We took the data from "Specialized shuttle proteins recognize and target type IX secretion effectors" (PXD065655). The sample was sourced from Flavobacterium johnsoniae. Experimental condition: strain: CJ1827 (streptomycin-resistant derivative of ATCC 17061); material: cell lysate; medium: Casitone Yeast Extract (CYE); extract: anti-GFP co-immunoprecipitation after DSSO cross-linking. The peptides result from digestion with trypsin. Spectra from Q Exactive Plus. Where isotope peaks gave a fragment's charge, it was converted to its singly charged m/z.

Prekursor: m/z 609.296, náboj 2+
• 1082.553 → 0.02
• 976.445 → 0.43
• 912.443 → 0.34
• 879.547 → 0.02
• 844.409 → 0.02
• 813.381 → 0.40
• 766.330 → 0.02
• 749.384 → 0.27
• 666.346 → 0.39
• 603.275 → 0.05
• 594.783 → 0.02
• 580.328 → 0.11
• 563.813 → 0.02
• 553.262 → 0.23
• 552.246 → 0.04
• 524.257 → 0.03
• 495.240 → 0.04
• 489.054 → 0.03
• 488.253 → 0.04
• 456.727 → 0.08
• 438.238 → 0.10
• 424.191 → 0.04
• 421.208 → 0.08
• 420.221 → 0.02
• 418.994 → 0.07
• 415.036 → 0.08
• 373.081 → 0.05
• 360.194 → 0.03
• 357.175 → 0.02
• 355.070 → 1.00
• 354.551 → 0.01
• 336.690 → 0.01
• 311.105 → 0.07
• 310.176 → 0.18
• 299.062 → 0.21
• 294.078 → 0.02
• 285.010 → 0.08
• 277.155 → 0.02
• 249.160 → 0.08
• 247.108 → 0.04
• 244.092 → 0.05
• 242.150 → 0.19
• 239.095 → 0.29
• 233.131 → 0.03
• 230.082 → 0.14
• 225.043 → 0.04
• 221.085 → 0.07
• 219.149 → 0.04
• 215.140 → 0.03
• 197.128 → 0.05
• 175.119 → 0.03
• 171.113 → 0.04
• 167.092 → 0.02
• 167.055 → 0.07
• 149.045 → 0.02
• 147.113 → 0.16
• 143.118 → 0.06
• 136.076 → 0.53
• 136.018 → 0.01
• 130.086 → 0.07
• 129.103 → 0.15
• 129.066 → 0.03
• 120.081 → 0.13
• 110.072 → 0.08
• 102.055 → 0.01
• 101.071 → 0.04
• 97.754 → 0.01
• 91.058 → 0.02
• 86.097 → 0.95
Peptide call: AGLYM[Oxidation]IDQYK
Estimated confidence: 0.99
Modified residues: oxidation on M5
Calculated monoisotopic mass: 1216.5798 Da
Matched intensity: 62%
Cleavages seen: 8 of 9
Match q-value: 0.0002
Peaks accounted for: 86.097 (immonium L/I); 136.076 (immonium Y); 976.445 (y7); 813.381 (y6); 666.346 (y5); 912.443 (y7-CH4SO); 749.384 (y6-CH4SO); 553.262 (y4); 242.150 (b3); 310.176 (y2); 147.113 (y1); 129.103 (y1-H2O); 438.238 (y3); 249.160 (int LY-CO); 421.208 (y3-NH3); 311.105 (int YM[Oxidation]); 130.086 (y1-NH3); 143.118 (int GL-CO); 244.092 (int DQ); 488.253 (b5-CH4SO); 424.191 (int LYM[Oxidation]); 101.071 (a2); 171.113 (int GL); 552.246 (b5); 524.257 (a5); 129.066 (b2); 420.221 (y3-H2O); 277.155 (int LY); 1082.553 (y9-CH4SO); 357.175 (int IDQ)